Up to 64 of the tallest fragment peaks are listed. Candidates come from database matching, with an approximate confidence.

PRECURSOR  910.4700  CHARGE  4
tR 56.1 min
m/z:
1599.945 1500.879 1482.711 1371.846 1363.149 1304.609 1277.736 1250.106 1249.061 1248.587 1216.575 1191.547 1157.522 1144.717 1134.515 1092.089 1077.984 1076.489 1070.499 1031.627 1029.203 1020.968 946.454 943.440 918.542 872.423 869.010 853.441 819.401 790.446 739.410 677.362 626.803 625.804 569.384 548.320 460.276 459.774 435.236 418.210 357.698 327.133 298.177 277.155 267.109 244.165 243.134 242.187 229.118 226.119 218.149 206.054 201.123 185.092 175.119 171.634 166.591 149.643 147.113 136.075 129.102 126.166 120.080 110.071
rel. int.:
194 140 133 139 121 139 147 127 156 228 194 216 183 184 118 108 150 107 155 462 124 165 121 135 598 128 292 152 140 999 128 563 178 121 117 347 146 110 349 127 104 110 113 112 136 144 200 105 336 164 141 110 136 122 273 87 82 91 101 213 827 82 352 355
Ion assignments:
- 175.119: y1 +R
- 435.236: y3 +PY
- 548.320: y4 +L
- 677.362: y5 +E
- 790.446: y6 +L
- 918.542: y7 +K
- 459.774: y7^2+
- 1031.627: y8 +I
- 1144.717: y9 +L
- 1371.846: y11 +NL
- 1500.879: y12 +E
- 1599.945: y13 +V
- 869.010: y14^2+ +H
- 853.441: y28^4+
- 229.118: b2 +ID
- 1070.499: b9
- 1157.522: b10 +S
- 1134.515: b19^2+
- 1191.547: b20^2+ +N
- 1304.609: b22^2+ +LL
- 418.210: y3-NH3
- 626.803: b11-H2O^2+
- 201.123: a2
- 226.119: PQ internal
- 242.187: IK internal
- 243.134: LE internal
- 267.109: EH internal
- 110.071: immonium H
- 136.075: immonium Y
Sequence: IDTPQHSYQSLNEM(+15.99)LEHVENLLIKLELPYR [99%]
PTMs: oxidation on M14 | Chemical formula: C162H256N42O51S | Monoisotopic mass: 3637.8450 Da | Precursor mass error: +1.6 ppm | Matched intensity: 58% | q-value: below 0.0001 | Order not shown by the fragments: I1-D2, T3-Q9, L11-E16, P28-Y29

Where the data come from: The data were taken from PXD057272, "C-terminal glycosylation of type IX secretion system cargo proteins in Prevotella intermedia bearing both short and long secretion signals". The origin of the sample is Prevotella intermedia ATCC 25611 = DSM 20706. Sample conditions: strain: ATCC 25611; medium: brain-heart infusion and tryptic soy broth with hemin, vitamin K and cysteine; time: 24 h growth. Protease for the digest: trypsin. Instrument used: Orbitrap Fusion Lumos.